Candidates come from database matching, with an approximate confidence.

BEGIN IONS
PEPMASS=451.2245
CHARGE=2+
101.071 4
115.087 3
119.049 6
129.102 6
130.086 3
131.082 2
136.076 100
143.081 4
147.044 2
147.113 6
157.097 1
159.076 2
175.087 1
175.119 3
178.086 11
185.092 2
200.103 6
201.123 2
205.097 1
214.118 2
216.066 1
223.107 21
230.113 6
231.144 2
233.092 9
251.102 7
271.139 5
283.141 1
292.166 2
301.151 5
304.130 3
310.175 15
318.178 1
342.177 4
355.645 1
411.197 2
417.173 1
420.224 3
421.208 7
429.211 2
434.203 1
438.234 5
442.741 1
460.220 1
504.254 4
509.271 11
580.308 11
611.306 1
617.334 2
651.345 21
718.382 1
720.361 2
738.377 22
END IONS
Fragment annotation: Imm-Q (101.071), internal-AA-CO (115.087), y1-H2O (129.102), y1-NH3 (130.086), internal-SA-CO (131.082), Imm-Y (136.076), internal-AA (143.081), y1 (147.113), internal-SA (159.076), internal-AQ (200.103), internal-AAA (214.118), a2 (223.107), internal-SAA (230.113), b2-H2O (233.092), b2 (251.102), internal-AAQ (271.139), y2-H2O (292.166), internal-SAAA (301.151), b3-H2O (304.130), y2 (310.175), internal-AAAQ (342.177), y3-H2O (420.224), y3-NH3 (421.208), internal-AAQY (434.203), y3 (438.234), y4 (509.271), y5 (580.308), y6 (651.345), y7-H2O (720.361), y7 (738.377)
Proposed sequence: YSAAAQYK (prob. 0.99)
Mods: none
Theoretical neutral mass: 900.4341 Da
Mass error: +0.3 ppm
Matched intensity: 85%
Bonds covered: 7 of 7
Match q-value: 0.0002
Protein's organism: Homo sapiens
Observed mass: 900.434 Da

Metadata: The specimen is from Homo sapiens. Experimental condition: strain: peripheral blood mononuclear cells; material: whole cell lysate; extract: affinity pull-down on immobilised UNC0965 (biotinylated UNC0638). Enzyme used for proteolysis: trypsin. Acquired on Q Exactive. Charge deconvolution was applied to those fragments whose charge was readable.